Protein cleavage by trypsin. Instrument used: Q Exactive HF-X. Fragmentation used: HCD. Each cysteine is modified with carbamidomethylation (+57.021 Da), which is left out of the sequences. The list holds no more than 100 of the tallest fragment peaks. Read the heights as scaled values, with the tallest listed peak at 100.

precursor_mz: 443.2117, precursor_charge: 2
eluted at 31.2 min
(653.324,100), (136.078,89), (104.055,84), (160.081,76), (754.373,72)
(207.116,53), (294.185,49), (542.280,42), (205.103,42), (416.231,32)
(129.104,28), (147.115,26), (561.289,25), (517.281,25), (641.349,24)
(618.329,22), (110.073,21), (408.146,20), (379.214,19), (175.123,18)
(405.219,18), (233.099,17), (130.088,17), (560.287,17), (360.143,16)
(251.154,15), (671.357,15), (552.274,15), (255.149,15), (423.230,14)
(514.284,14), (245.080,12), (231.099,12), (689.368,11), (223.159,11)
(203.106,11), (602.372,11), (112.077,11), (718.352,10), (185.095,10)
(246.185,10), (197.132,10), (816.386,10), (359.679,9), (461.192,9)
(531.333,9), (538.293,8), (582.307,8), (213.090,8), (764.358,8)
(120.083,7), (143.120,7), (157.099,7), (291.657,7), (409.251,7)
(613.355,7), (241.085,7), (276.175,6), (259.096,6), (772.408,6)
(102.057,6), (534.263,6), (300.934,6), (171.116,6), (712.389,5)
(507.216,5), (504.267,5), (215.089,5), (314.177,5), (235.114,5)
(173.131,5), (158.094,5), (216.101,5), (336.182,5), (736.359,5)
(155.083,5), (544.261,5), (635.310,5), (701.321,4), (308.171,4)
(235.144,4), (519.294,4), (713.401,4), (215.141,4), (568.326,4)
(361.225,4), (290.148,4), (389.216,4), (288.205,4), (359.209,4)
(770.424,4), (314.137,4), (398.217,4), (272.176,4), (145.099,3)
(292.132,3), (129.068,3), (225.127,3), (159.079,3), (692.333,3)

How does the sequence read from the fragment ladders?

The precursor appears at m/z 443.2117 with charge 2+; its neutral mass is 884.409 Da.

y ions: C-terminus first, starting mass water plus a proton (19.018):
y1 147.115: +128.097 = K
y2 294.185: +147.070 = F
y3 423.230: +129.045 = E
y4 552.274: +129.044 = E
y5 653.324: +101.050 = T
y6 754.373: +101.049 = T
From: last y ion; to: whole peptide (MH+); difference: 131.04 = M

The peptide MTTEEFK is the match, with a theoretical mass of 884.395 Da.

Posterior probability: 0.99
Annotation:
102.057 → Imm-E
104.055 → Imm-M
120.083 → Imm-F
129.104 → y1-H2O
130.088 → y1-NH3
147.115 → y1
205.103 → a2
215.089 → b2-H2O
233.099 → b2
276.175 → y2-H2O
294.185 → y2
360.143 → int TEE
405.219 → y3-H2O
423.230 → y3
461.192 → int TTEE
507.216 → int TEEF
534.263 → y4-H2O
552.274 → y4
635.310 → y5-H2O
653.324 → y5
736.359 → y6-H2O
754.373 → y6
Probably mixed in: HLGAYVATTGSPR [z=3] - y1 175.123, b2 251.154, y2 272.176, y3 359.209, b4 379.214, y4 416.231, y5 517.281, b5 542.280, y6 618.329, b6 641.349, y7 689.368, b7 712.389